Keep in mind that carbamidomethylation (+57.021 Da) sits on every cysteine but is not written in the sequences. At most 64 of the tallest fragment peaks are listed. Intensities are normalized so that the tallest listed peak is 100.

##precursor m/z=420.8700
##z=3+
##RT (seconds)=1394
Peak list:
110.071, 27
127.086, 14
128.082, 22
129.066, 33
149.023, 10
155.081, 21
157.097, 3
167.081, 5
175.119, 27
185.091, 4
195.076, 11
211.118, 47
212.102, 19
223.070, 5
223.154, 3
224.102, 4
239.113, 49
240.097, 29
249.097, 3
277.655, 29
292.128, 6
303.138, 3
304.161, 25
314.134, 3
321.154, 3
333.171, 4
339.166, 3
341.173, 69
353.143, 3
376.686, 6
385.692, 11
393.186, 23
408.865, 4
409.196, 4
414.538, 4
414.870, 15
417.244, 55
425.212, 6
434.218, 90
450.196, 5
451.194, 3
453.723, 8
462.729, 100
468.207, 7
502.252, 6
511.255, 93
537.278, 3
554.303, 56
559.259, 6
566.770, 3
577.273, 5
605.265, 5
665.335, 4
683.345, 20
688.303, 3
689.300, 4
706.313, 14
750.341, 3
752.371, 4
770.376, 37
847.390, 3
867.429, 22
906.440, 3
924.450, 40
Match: (pyro)-QQPGPSEHIER, probability 99%
Elemental formula: C53H81N17O19
Explained intensity: 76%
Cleavages seen: 9 of 10
From protein: Vasodilator-stimulated phosphoprotein (VASP, P50552)
Residues: 144-154
Species: Homo sapiens
Measured neutral mass: 1259.588 Da
Residues whose order the peaks leave open: Q1-Q2
Peak labels: 110.071 = Imm-H, 127.086 = internal-PG-CO, 155.081 = internal-PG, 157.097 = internal-PS-CO, 167.081 = internal-PS-H2O, 175.119 = y1, 185.091 = internal-PS, 212.102 = a2, 223.070 = b2-NH3, 240.097 = b2, 277.655 = y4^2+, 304.161 = y2, 314.134 = internal-PSE, 333.171 = y5-H2O^2+, 339.166 = internal-PGPS, 341.173 = y9^3+, 376.686 = y6-H2O^2+, 385.692 = y6^2+, 414.870 = precursor-H2O^3+, 417.244 = y3, 425.212 = y7-H2O^2+, 434.218 = y7^2+, 451.194 = internal-PSEH, 453.723 = y8-H2O^2+, 462.729 = y8^2+, 468.207 = internal-PGPSE, 502.252 = y9-H2O^2+, 511.255 = y9^2+, 537.278 = y4-NH3, 554.303 = y4, 566.770 = y10-NH3^2+, 605.265 = internal-PGPSEH, 665.335 = y5-H2O, 683.345 = y5, 752.371 = y6-H2O, 770.376 = y6, 867.429 = y7, 906.440 = y8-H2O, 924.450 = y8

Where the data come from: Species sampled: Homo sapiens. The peptides come from proteins digested with trypsin. The method of fragmentation was HCD.